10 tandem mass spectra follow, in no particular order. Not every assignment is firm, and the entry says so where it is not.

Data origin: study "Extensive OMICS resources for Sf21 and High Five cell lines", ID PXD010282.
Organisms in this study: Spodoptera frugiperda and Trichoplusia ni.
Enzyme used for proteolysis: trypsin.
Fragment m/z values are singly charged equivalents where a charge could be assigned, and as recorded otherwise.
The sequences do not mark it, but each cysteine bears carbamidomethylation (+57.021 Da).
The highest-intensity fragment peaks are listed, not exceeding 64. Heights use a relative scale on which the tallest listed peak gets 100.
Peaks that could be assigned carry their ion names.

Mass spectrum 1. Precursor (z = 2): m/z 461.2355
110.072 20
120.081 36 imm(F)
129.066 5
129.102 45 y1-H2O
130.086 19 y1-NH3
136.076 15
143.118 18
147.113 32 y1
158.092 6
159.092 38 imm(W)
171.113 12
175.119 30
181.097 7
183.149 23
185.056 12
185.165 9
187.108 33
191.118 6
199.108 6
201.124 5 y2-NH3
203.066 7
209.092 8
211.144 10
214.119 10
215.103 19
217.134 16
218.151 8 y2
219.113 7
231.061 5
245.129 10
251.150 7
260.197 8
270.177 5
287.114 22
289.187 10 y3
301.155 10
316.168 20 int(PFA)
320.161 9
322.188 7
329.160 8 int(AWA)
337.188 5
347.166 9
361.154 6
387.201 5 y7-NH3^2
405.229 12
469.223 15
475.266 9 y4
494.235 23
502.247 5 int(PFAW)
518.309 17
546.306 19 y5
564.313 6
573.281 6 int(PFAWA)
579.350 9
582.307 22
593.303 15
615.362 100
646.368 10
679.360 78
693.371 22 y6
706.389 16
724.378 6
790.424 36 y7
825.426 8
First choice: MPFAWAAK - very strong
Mass error: -1.5 ppm | Cleavages seen: 7 of 7

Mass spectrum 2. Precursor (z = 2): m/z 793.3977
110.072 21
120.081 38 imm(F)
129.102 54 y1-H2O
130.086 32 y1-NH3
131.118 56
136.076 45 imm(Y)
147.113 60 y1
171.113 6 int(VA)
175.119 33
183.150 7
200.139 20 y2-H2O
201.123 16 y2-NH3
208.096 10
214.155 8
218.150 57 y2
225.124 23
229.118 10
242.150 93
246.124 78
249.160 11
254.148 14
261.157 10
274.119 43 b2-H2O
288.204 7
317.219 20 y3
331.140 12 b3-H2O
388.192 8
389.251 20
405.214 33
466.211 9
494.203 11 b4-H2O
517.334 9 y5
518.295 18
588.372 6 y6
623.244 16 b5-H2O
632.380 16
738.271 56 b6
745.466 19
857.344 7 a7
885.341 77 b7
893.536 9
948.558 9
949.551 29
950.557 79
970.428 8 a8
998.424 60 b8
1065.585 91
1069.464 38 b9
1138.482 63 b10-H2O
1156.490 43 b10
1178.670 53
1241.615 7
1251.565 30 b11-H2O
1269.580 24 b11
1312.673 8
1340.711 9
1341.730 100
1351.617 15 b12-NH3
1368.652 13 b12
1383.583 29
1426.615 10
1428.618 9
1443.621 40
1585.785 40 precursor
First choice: QYGYED[Dehydrated]FIASLVAK - moderate; else QYGYE[Dehydrated]DFIASLVAK - very weak
These differ only in where the modification sits.

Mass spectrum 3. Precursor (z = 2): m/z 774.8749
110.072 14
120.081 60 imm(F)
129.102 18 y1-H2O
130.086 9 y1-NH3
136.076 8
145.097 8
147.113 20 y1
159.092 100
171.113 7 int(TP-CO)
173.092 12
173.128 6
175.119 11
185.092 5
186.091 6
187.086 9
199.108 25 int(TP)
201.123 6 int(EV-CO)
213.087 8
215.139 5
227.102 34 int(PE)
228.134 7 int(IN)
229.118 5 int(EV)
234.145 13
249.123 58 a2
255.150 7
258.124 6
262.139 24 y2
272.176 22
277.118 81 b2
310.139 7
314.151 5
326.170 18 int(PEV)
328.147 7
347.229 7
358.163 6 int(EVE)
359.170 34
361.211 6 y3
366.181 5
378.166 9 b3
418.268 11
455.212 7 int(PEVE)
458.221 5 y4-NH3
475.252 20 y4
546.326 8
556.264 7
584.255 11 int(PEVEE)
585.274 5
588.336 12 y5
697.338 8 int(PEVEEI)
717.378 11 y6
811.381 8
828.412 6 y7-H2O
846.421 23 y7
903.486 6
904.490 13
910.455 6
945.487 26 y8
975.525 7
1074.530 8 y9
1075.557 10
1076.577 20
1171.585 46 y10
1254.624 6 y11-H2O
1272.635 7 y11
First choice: FETPEVEEINVDK - very strong
Mass error: -0.2 ppm | Cleavages seen: 11 of 12 | Termini: one end was not made by the enzyme

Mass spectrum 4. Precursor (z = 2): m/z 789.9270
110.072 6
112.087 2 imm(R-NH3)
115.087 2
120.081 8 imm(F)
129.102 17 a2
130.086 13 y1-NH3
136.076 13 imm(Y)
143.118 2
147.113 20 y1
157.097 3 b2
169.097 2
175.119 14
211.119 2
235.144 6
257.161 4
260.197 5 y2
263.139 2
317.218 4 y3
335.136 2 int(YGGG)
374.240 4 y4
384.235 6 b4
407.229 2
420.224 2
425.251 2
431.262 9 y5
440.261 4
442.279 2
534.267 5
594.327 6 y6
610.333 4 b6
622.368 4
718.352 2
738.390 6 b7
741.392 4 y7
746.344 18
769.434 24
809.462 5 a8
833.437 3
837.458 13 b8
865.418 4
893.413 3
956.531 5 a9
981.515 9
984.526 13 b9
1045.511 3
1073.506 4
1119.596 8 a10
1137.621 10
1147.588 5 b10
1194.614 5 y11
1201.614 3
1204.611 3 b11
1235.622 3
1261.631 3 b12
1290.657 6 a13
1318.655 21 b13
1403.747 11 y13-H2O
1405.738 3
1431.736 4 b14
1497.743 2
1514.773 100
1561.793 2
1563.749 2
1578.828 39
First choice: GVARPEQVFYGGGIK via the M+1 peak - very strong
Cleavages seen: 11 of 14

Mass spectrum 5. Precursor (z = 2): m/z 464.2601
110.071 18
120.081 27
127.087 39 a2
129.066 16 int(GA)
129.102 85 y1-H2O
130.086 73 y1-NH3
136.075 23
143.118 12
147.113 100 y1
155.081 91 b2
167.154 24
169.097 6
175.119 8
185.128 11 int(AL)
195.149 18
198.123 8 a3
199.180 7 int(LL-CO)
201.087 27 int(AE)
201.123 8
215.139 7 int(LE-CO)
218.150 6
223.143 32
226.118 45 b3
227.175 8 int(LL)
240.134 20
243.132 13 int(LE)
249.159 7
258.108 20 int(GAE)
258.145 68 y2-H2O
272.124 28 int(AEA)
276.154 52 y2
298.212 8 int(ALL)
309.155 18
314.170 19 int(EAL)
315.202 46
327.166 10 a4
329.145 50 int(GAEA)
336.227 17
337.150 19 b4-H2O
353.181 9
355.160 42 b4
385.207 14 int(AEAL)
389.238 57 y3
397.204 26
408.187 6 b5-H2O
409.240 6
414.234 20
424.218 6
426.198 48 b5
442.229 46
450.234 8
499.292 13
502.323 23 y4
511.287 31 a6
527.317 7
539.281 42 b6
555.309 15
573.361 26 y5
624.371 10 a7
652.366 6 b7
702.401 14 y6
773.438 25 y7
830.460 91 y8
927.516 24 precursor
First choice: PGAEALLEK - very strong
Mass error: -1.8 ppm | Cleavages seen: 8 of 8 | Termini: one end was not made by the enzyme

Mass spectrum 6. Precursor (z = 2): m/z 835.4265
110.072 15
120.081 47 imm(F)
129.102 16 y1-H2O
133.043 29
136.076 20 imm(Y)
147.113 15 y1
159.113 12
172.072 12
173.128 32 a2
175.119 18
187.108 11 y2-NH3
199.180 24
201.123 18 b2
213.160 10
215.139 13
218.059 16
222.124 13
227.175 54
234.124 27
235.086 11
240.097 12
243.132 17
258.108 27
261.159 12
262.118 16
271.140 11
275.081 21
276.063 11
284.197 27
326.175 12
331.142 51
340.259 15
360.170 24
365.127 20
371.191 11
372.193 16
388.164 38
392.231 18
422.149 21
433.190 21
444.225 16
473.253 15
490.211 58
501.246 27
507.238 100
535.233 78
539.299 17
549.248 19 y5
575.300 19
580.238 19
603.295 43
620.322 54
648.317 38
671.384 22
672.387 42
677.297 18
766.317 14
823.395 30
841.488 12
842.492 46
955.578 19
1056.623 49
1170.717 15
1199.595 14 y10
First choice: SINGVFLYNITEN[Deamidated]GK - very weak

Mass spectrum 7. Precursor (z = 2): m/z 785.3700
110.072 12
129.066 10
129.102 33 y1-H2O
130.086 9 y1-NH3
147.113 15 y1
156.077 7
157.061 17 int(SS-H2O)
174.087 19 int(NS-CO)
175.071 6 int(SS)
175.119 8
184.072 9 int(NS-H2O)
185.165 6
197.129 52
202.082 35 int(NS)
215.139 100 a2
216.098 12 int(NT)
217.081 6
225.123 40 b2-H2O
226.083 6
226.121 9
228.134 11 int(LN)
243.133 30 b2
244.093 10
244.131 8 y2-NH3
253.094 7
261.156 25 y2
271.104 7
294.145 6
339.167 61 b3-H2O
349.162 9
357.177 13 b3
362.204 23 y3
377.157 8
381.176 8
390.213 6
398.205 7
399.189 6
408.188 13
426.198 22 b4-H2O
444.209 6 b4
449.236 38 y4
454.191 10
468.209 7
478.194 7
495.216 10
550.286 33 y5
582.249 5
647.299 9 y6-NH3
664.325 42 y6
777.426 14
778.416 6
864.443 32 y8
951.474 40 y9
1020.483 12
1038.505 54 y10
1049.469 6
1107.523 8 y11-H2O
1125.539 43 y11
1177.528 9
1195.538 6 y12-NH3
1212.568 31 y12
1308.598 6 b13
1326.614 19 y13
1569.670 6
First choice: ELNSSSSSLNTSTNK via the M+1 peak - strong
Cleavages seen: 12 of 14

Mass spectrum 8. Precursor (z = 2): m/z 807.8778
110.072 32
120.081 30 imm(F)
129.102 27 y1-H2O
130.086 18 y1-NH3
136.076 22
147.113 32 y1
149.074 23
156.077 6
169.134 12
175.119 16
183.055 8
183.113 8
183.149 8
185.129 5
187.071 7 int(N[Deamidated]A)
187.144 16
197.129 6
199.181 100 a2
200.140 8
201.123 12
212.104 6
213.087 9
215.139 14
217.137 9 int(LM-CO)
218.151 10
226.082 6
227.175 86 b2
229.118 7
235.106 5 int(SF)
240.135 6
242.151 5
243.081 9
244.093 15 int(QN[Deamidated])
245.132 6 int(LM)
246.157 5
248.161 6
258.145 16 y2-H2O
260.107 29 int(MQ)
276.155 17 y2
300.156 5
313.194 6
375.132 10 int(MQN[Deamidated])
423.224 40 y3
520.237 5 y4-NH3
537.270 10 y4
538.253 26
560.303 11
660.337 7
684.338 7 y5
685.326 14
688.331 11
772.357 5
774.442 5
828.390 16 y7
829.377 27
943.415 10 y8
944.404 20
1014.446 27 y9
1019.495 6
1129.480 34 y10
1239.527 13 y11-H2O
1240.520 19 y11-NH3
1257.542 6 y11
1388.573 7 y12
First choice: LLMQN[Deamidated]ADGSFNFEK - strong; else LLMQNADGSFN[Deamidated]FEK - very weak
These differ only in where the modification sits.
Mass error: +0.9 ppm | Cleavages seen: 11 of 13

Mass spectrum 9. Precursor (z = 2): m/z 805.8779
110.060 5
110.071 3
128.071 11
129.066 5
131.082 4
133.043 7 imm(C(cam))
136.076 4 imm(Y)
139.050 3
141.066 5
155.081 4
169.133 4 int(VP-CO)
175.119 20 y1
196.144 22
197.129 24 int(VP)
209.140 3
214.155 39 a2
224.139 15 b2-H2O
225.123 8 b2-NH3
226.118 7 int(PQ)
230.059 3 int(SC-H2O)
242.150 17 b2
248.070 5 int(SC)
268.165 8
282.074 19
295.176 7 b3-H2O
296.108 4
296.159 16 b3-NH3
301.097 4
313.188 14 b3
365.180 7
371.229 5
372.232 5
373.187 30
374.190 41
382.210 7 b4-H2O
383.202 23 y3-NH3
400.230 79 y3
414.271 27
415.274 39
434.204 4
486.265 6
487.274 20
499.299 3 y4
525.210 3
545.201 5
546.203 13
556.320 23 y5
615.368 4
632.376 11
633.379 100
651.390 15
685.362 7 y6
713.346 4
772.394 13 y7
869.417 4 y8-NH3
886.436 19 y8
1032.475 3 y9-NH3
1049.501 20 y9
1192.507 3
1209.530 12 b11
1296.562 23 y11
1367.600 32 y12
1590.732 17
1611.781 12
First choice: QLASCYNSEGVPQR via the M+2 peak - very strong
Cleavages seen: 10 of 13

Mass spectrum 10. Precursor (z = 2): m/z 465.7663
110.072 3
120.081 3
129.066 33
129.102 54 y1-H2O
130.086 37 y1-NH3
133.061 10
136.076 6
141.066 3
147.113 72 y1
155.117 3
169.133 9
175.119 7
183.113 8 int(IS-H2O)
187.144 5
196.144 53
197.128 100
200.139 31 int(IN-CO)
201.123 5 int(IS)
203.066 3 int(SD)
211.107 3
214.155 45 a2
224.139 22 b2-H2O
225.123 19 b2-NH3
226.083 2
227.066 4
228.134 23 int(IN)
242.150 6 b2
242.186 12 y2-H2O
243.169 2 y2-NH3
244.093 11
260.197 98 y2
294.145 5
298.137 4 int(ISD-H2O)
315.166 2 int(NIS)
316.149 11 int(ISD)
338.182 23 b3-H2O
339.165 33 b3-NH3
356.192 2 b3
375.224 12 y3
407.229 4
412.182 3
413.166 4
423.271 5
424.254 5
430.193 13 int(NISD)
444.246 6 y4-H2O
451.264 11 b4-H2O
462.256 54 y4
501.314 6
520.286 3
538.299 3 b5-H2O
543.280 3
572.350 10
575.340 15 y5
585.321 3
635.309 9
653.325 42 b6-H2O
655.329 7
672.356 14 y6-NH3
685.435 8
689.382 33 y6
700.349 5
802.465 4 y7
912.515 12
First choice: QINISDLK - very strong
Mass error: -0.2 ppm | Cleavages seen: 7 of 7